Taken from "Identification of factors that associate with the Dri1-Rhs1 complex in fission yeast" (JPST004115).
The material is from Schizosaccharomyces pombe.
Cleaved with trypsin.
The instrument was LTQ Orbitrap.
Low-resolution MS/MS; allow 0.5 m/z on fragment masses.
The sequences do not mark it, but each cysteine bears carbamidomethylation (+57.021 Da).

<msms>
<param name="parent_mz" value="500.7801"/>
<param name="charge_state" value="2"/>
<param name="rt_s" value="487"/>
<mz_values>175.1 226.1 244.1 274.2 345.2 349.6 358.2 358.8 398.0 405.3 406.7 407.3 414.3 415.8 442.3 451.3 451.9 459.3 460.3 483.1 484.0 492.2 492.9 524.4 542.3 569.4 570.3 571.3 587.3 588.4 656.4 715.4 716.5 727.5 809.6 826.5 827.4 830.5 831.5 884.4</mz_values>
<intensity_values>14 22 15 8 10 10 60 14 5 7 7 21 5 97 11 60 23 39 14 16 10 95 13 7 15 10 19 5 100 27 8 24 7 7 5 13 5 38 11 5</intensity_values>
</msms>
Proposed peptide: VADKQNAVR
Confidence in the match: 99%
PTMs: none | Mass error: -0.5 ppm | Explained intensity: 80% | From protein: Elongation factor 3 (tef3, O94489) | Taxon: Schizosaccharomyces pombe | Measured neutral mass: 999.546 Da | Order not shown by the fragments: none
Fragment assignments: 175.1: y1; 274.2: y2; 345.2: y3; 358.2: y6^2; 414.3: b4; 415.8: y7^2; 442.3: y4-NH3 or y8-H2O^2; 451.3: y8^2; 459.3: y4; 460.3: y4 iso1; 492.2: p-H2O^2; 524.4: b5-H2O; 542.3: b5; 570.3: y5-NH3; 571.3: y5-NH3 iso1; 587.3: y5; 588.4: y5 iso1; 656.4: b6; 715.4: y6; 716.5: y6 iso1; 727.5: b7; 809.6: b8-NH3; 826.5: b8; 827.4: b8 iso1; 830.5: y7; 831.5: y7 iso1; 884.4: y8-NH3